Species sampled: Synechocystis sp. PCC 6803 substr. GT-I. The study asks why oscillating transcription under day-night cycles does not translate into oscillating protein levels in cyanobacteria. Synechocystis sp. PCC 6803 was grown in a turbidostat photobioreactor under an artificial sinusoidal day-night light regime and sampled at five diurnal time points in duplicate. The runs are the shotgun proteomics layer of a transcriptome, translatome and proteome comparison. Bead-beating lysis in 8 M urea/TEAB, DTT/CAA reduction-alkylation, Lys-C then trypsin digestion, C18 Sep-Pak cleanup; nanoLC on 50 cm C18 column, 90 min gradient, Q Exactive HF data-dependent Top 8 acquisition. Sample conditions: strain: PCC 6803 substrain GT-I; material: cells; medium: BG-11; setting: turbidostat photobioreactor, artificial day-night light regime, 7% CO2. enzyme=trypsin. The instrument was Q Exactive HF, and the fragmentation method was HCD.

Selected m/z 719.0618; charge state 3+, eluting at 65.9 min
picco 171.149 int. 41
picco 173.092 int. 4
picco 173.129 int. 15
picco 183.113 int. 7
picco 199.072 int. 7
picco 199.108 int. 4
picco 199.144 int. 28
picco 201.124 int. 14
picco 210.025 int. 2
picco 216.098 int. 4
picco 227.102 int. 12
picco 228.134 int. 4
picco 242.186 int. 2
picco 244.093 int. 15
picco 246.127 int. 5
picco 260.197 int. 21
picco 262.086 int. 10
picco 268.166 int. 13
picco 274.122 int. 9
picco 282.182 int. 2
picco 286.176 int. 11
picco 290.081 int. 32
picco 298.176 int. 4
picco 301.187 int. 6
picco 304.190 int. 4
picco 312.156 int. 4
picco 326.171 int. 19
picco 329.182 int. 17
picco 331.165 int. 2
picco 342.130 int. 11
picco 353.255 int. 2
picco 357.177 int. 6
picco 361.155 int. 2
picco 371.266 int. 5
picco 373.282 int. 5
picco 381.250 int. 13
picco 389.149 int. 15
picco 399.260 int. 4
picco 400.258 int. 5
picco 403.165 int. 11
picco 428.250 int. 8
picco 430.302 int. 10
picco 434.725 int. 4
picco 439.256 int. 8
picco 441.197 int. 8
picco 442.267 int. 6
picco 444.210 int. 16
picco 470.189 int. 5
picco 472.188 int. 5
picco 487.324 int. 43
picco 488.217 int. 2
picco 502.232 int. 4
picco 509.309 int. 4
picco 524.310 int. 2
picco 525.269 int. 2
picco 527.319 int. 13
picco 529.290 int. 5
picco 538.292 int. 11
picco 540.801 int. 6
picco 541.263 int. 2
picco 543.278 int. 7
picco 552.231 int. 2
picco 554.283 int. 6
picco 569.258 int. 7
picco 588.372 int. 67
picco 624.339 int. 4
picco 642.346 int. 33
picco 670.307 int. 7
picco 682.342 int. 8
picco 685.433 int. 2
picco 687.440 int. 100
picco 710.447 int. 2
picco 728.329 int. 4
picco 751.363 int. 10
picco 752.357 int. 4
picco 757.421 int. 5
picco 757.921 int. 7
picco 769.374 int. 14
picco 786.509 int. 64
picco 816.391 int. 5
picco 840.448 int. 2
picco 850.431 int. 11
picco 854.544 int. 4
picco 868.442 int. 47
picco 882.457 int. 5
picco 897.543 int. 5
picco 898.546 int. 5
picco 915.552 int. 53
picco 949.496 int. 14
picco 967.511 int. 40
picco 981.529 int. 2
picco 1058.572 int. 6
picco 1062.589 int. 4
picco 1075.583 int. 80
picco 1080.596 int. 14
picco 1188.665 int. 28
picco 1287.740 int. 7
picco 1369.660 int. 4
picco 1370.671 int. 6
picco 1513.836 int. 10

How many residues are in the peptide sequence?
Peptide length = 20 residues.

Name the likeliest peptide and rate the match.
VVSIQDPEVIC[Carbamidomethyl]EVVTGGILK (confident, 99%)

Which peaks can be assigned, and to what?
171.149 -> a2, 173.129 -> SI-CO internal, 183.113 -> SI-H2O internal, 199.108 -> PE-CO internal, 199.144 -> b2, 201.124 -> SI internal, 216.098 -> TGG internal, 227.102 -> PE internal, 228.134 -> GGI internal, 242.186 -> y2-H2O, 244.093 -> QD internal, 246.127 -> IC[Carbamidomethyl]-CO internal, 260.197 -> y2, 262.086 -> C[Carbamidomethyl]E-CO internal, 268.166 -> b3-H2O, 274.122 -> IC[Carbamidomethyl] internal, 286.176 -> b3, 290.081 -> C[Carbamidomethyl]E internal, 326.171 -> PEV internal, 329.182 -> SIQ internal, 342.130 -> DPE internal, 357.177 -> IQD internal, 371.266 -> a4, 373.282 -> y3, 381.250 -> b4-H2O, 389.149 -> C[Carbamidomethyl]EV internal, 399.260 -> b4, 403.165 -> IC[Carbamidomethyl]E internal, 428.250 -> VSIQ internal, 430.302 -> y4, 439.256 -> PEVI internal, 441.197 -> DPEV internal, 444.210 -> SIQD internal, 470.189 -> QDPE internal, 487.324 -> y5, 488.217 -> C[Carbamidomethyl]EVV internal, 502.232 -> EVIC[Carbamidomethyl] internal, 509.309 -> b5-H2O, 527.319 -> b5, 529.290 -> y10-H2O^2, 538.292 -> y10^2, 588.372 -> y6, 624.339 -> b6-H2O, 642.346 -> b6, 687.440 -> y7, 728.329 -> PEVIC[Carbamidomethyl]E internal, 757.421 -> y14^2, 757.921 -> y14^2 isotope, 786.509 -> y8, 840.448 -> a8, 850.431 -> b8-H2O, 868.442 -> b8, 897.543 -> y9-H2O, 898.546 -> y9-H2O isotope, 915.552 -> y9, 949.496 -> b9-H2O, 967.511 -> b9, 1062.589 -> b10-H2O, 1075.583 -> y10, 1080.596 -> b10, 1188.665 -> y11, 1287.740 -> y12, 1369.660 -> b12, 1370.671 -> b12 isotope, 1513.836 -> y14